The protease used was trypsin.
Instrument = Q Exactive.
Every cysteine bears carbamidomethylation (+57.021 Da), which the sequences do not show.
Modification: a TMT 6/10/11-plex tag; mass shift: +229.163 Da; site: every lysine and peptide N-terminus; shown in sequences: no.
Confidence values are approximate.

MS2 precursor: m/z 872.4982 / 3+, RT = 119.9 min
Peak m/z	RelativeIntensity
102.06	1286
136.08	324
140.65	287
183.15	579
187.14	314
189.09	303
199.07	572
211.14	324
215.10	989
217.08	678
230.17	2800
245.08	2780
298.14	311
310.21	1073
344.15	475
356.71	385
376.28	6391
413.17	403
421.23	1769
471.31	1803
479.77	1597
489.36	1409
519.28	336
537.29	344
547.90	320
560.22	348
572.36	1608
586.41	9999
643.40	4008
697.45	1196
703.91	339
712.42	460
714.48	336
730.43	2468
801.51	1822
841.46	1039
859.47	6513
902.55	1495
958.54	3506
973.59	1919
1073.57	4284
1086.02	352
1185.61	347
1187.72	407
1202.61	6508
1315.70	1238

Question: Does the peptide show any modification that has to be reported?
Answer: None to report.

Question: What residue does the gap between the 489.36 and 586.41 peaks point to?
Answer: The gap equals 97.05 and corresponds to proline (P), which has a residue mass of 97.05.

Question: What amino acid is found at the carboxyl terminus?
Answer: Lysine, symbol K.

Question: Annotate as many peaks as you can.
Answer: y(1) +K (376.28), y(2) +I (489.36), y(3) +P (586.41), y(4) +Q (714.48), y(5) +S (801.51), y(6) +T (902.55), y(7) +A (973.59), y(9) +TL (1187.72), b(3) +AGL (471.31), b(4) +T (572.36), b(5) +A (643.40), b(6) +S (730.43), b(7) +E (859.47), b(8) +V (958.54), b(9) +D (1073.57), b(10) +E (1202.61), b(11) +L (1315.70), y(4)-NH3 (697.45), b(6)-H2O (712.42), b(7)-H2O (841.46), internal-PI-CO (183.15), internal-TS (189.09), internal-SE-H2O (199.07), internal-PI (211.14), internal-VD (215.10), internal-SE (217.08), internal-DE (245.08), internal-EVD (344.15), immonium E (102.06), intact tag (230.17)

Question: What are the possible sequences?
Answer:
* AGLTASEVDELLTLATSQPIK (near certain)

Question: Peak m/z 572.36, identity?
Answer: At m/z 572.36: b(4), corresponding to the first 4 residues (AGLT), charge 1+.

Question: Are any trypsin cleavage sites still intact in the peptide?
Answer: There are none.